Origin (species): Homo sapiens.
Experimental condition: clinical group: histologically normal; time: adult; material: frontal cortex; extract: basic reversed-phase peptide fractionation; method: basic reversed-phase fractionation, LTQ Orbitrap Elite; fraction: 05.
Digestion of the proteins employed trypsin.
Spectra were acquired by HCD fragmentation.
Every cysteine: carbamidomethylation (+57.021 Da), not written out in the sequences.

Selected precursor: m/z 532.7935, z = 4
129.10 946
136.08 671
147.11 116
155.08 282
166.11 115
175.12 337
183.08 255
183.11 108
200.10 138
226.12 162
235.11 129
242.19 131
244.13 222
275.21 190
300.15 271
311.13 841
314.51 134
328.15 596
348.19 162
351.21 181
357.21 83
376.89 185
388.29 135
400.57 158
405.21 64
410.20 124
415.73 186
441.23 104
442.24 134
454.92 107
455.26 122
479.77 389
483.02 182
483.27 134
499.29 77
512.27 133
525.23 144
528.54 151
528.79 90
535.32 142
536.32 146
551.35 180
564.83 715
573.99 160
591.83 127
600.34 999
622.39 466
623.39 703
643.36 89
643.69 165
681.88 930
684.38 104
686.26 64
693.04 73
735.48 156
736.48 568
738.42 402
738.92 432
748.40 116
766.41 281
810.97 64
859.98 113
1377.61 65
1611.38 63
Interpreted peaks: imm Y = 136.08 | a2 = 155.08 | y2++ = 166.11 | y1 = 175.12 | b2 = 183.08 | internal-AQ = 200.10 | internal-YA = 235.11 | internal-KL = 242.19 | internal-DK = 244.13 | b3 = 311.13 | internal-LYA = 348.19 | y6++ = 351.21 | internal-DKL = 357.21 | y10+++ = 376.89 | y11+++ = 400.57 | internal-LYAG = 405.21 | b4 = 410.20 | y7++ = 415.73 | y12+++ = 454.92 | y16++++ = 455.26 | y8++ = 479.77 | b5 = 525.23 | prec-NH3++++ = 528.54 | prec-NH3++++ isotope = 528.79 | y14+++ = 535.32 | y9++ = 536.32 | y10++ = 564.83 | y11-NH3++ = 591.83 | y11++ = 600.34 | y12++ = 681.88 | y6-NH3 = 684.38 | y13++ = 738.42 | y13++ isotope = 738.92 | b7-H2O = 748.40 | b7 = 766.41 | y15++ = 859.98
Rank 1: (pyro)-QAQVDKLYAGLKELAGERR [0.99]
Mods: cyclisation to pyroglutamate on the N-terminus | Molecular formula: C93H154N28O29 | Theoretical neutral mass: 2127.1437 Da | Share of listed intensity explained: 61% | Backbone bonds with an ion: 14 of 18 | Observed mass: 2127.145 Da | Residues whose order the peaks leave open: Q1-A2, L14-E17